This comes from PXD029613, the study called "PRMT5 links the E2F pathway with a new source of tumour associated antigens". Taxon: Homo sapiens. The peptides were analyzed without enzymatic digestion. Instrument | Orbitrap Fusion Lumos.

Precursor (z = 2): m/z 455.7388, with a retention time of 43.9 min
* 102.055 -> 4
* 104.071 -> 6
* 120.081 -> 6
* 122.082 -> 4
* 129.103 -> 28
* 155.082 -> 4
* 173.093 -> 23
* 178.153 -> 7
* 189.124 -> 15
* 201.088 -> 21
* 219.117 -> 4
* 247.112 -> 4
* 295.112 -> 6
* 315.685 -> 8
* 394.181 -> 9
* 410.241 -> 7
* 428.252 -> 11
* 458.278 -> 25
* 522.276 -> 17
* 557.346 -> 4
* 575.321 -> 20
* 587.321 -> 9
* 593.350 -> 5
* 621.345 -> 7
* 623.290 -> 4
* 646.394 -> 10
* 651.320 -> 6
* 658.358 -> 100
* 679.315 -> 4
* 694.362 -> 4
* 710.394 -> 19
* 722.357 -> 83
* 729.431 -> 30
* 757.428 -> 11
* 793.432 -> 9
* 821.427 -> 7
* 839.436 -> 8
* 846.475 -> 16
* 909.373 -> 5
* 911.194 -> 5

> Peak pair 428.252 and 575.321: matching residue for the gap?
The gap comes to 147.069. The residue that fits is phenylalanine (F), residue mass 147.068.

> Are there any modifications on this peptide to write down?
Yes, it is modified: oxidation on M6.

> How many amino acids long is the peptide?
Length: 8 residues.

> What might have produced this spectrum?
AEKVFM(+15.99)VA [high]

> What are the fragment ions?
658.358 is b6-CH4SO, 722.357 is b6, 173.093 is a2, 201.088 is b2, 575.321 is b5, 710.394 is y6, 522.276 is internal KVFM(+15.99), 189.124 is y2, 757.428 is b7-CH4SO, 428.252 is b4, 646.394 is y6-CH4SO, 394.181 is internal VFM(+15.99), 793.432 is a7, 839.436 is y7, 821.427 is b7, 410.241 is b4-H2O, 120.081 is imm(F), 102.055 is imm(E), 694.362 is a6

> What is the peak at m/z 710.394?
m/z: 710.394 | Ion: y6 | Description: the last 6 residues (KVFMVA), charge 1+

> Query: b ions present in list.
b2, b4, b5, b6 and b7.